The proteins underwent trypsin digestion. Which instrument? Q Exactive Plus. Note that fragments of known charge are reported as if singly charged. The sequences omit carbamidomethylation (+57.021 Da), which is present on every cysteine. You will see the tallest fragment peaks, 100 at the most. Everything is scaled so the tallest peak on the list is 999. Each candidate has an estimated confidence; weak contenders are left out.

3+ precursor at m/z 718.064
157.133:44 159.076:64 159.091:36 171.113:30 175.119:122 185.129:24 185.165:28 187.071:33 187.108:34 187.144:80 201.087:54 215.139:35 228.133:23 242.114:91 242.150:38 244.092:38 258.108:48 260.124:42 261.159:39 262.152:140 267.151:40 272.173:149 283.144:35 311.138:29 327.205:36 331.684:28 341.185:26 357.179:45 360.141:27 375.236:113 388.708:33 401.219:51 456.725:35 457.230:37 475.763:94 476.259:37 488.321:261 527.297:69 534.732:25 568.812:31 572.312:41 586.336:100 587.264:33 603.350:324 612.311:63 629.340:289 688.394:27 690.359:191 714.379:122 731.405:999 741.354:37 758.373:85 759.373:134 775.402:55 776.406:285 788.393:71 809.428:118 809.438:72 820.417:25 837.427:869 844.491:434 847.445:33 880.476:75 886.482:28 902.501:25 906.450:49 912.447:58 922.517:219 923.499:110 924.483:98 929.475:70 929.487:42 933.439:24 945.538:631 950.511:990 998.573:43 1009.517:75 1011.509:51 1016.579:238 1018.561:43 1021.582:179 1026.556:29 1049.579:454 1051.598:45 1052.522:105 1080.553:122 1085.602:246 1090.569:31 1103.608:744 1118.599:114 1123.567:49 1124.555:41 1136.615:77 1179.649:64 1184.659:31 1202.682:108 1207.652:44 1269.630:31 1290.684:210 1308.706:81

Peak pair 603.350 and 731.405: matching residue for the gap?
With a residue mass of 128.059, glutamine (Q) matches the gap of 128.055.

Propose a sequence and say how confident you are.
LRQEYFLVSATIQDILSR (99%)

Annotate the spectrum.
  159.076 int(SA)
  175.119 y1
  187.108 int(VS)
  187.144 int(TI-CO)
  215.139 int(TI)
  242.114 int(SAT-H2O)
  242.150 int(IQ)
  244.092 int(QD)
  258.108 int(QE)
  260.124 int(SAT)
  261.159 int(FL)
  262.152 y2
  283.144 int(YF-CO)
  311.138 int(YF)
  357.179 int(IQD)
  375.236 y3
  475.763 b7(2+)
  488.321 y4
  527.297 b4
  568.812 b9(2+)
  603.350 y5
  690.359 b5
  714.379 y6-NH3
  731.405 y6
  809.438 a6
  837.427 b6
  844.491 y7
  880.476 b15-H2O(2+)
  922.517 a7
  945.538 y8
  950.511 b7
  998.573 y9-H2O
  1016.579 y9
  1021.582 a8
  1049.579 b8
  1085.602 y10-H2O
  1103.608 y10
  1118.599 b9-H2O
  1136.615 b9
  1179.649 a10
  1184.659 y11-H2O
  1202.682 y11
  1207.652 b10
  1290.684 b11-H2O
  1308.706 b11

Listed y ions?
y1, y2, y3, y4, y5, y6, y7, y8, y9, y10 and y11.

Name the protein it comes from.
Alpha-1,4 glucan phosphorylase (TUM16652_09080, A0ABD0BQP2), residues 283 to 300; number of other genes with the same peptide: 6.

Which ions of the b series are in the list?
b4, b5, b6, b7, b8, b9, b10 and b11.

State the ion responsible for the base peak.
The peak at m/z 731.405 is y6: the last 6 residues (QDILSR), charge 1+.